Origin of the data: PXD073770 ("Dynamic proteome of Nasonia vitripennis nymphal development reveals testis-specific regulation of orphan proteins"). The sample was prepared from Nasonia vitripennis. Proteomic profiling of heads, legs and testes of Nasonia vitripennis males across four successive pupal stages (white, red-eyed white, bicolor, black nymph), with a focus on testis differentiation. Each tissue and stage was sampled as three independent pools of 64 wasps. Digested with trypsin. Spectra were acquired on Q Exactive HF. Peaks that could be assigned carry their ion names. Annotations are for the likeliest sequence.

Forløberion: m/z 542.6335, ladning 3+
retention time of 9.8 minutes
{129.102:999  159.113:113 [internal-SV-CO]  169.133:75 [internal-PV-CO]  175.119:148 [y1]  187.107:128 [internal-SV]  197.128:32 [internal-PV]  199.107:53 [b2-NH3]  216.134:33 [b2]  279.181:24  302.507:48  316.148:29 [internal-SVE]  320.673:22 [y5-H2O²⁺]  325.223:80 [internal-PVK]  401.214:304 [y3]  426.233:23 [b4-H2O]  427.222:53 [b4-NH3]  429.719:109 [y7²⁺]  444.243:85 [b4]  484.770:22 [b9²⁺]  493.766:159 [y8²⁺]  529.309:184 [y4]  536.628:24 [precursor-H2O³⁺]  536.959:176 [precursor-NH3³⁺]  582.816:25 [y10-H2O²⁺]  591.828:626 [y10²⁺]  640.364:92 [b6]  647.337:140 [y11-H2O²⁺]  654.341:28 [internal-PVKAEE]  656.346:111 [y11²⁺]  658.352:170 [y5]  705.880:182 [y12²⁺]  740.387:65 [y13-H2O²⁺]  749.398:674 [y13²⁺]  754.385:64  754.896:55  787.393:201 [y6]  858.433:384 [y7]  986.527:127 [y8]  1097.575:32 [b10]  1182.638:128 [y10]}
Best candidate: KSVEPVKAEEKPER
Assignment confidence: 99%
Other candidates: -
Formula: C70H120N20O24 | Theoretical neutral mass: 1624.8784 Da | Intensity explained: 80% | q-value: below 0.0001 | Source protein: Uncharacterized protein (A0A7M7IMA8) | Position in protein: 200-213